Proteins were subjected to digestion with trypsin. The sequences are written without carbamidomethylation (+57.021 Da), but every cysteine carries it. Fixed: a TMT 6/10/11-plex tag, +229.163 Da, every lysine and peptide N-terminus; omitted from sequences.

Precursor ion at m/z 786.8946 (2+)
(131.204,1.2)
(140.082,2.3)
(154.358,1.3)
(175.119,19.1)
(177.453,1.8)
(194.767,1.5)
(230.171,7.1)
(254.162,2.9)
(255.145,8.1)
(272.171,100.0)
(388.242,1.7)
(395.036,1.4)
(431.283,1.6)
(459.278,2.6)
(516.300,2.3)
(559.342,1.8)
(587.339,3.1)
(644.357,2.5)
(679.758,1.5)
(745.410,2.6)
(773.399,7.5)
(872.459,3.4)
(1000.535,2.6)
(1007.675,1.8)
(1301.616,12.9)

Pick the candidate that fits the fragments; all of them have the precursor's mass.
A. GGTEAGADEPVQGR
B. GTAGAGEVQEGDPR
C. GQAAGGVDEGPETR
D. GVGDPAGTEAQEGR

B: GTAGAGEVQEGDPR.

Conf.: 0.99
Labelled peaks:
  175.119 y1
  230.171 whole tag
  254.162 y2-H2O
  255.145 y2-NH3
  272.171 y2
  388.242 b2
  431.283 a3
  459.278 b3
  516.300 b4
  559.342 a5
  587.339 b5
  644.357 b6
  745.410 a7
  773.399 b7
  872.459 b8
  1000.535 b9
  1301.616 b12